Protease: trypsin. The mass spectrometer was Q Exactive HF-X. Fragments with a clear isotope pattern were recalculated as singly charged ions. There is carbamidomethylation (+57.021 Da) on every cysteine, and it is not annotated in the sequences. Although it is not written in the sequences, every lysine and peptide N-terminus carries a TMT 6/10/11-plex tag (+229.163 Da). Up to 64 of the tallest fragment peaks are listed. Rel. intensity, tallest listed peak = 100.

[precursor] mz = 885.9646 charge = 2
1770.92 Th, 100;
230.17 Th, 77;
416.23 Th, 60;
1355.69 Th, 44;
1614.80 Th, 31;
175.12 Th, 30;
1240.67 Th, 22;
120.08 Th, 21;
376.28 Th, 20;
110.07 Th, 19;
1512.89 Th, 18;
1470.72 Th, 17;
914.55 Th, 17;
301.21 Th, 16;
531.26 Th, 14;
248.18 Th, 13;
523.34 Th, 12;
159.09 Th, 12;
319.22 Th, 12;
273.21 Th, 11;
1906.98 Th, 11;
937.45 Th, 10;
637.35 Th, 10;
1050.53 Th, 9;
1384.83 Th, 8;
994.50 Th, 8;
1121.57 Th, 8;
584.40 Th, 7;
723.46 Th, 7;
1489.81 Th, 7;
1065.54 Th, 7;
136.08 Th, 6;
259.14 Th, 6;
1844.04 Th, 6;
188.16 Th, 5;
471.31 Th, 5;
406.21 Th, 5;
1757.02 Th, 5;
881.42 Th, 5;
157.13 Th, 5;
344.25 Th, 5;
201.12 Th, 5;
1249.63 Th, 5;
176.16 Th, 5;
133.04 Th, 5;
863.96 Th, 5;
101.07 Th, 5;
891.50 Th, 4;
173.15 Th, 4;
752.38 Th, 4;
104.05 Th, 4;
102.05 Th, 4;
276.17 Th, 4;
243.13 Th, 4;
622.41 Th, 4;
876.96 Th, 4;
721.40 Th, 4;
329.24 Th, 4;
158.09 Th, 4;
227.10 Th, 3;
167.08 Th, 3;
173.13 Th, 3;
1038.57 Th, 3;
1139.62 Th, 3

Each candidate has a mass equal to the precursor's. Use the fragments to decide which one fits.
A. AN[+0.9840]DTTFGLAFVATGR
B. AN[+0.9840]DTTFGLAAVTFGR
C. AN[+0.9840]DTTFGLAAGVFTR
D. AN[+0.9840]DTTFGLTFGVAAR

Answer: C (AN[+0.9840]DTTFGLAAGVFTR).

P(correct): 99%
Assigned peaks: 1770.92 precursor | 230.17 whole tag | 416.23 b2 | 1355.69 y13 | 175.12 y1 | 1240.67 y12 | 120.08 immonium F | 1470.72 y14 | 301.21 b1 | 531.26 b3 | 273.21 a1 | 937.45 b7 | 1050.53 b8 | 1121.57 b9 | 259.14 y2-NH3 | 406.21 y3-NH3 | 1249.63 b11 | 891.50 y9 | 276.17 y2 | 876.96 precursor-H2O^2 | 721.40 y7 | 158.09 y1-NH3 | 1038.57 y10 | 1139.62 y11